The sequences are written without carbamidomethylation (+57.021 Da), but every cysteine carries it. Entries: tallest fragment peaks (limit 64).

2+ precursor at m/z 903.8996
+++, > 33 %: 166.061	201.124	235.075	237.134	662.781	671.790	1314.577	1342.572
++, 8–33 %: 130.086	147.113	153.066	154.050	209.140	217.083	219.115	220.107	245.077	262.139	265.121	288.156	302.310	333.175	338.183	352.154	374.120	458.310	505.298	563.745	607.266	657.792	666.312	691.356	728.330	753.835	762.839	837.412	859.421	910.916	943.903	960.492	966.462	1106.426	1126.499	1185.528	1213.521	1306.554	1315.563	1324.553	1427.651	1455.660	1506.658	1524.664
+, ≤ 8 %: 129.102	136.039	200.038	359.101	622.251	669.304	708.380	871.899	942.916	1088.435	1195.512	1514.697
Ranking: {"VHTVRDEECSELSM(ox)V": 0.99}
PTMs: oxidation on M14 | Elemental formula: C72H119N21O29S2 | Monoisotopic mass: 1805.7924 Da | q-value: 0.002 | Residues the ladder does not order: V1-H2, V4-D6, M14-V15
Fragment annotation: b2 (237.134), b11 (1342.572), b11^2+ (671.790), b11-H2O^2+ (662.781), int. SM(ox) (235.075), a11 (1314.577), y2-CH4SO (201.124), int. SE (217.083), a12 (1427.651), y2 (265.121), b12 (1455.660), b13-H2O^2+ (762.839), b8 (966.462), a2 (209.140), y3 (352.154), int. DE (245.077), b13-H2O (1524.664), y3-CH4SO (288.156), b12^2+ (728.330), b11-H2O (1324.553), b7 (837.412), b10^2+ (607.266), b10 (1213.521), b9^2+ (563.745), b6-NH3 (691.356), y11-CH4SO (1306.554), b9 (1126.499), b3 (338.183), a10 (1185.528), int. DEE (374.120), b6 (708.380), b10-H2O (1195.512), precursor-CH4SO^2+ (871.899)

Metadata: Sample from Mus musculus. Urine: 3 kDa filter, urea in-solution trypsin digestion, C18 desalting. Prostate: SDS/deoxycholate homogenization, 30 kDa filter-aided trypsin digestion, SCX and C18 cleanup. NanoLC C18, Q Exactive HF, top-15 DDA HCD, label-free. Recorded for this sample: material: urine; treatment: untreated (before hormone pellet); time: 0 weeks. The digestion used trypsin. Fragmentation method: HCD.